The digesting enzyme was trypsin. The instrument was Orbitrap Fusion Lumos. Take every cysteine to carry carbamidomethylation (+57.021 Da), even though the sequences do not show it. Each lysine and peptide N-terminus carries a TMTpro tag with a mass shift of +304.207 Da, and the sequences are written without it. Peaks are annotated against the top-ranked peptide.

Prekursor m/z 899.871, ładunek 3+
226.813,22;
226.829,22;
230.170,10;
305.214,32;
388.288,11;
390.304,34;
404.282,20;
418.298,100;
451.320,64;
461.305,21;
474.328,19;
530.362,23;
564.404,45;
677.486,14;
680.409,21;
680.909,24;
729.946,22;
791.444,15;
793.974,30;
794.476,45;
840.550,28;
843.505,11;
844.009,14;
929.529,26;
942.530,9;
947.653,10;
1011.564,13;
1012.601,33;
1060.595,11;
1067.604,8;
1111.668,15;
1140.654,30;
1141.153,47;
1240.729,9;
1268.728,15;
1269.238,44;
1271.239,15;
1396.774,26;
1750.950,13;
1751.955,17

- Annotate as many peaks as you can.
  y1 (451.320), y2 (564.404), y3 (677.486), y4 (840.550), y6 (1012.601), y7 (1111.668), y13 (1750.950), y15²⁺ (1140.654), b1 (418.298), b3 (947.653), b3²⁺ (474.328), b7²⁺ (680.409), b8²⁺ (729.946), b9²⁺ (793.974), b10²⁺ (843.505), b12²⁺ (929.529), b14²⁺ (1067.604), a1 (390.304), int(PK) (530.362), tag ion (305.214), b7²⁺+i (680.909), b9²⁺+i (794.476), b10²⁺+i (844.009), y15²⁺+i (1141.153), y13+i (1751.955)

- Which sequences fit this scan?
  IPKPGEEVQVGDYLLK (confidence 99%)

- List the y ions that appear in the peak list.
  y1, y2, y3, y4, y6, y7, y13 and y15.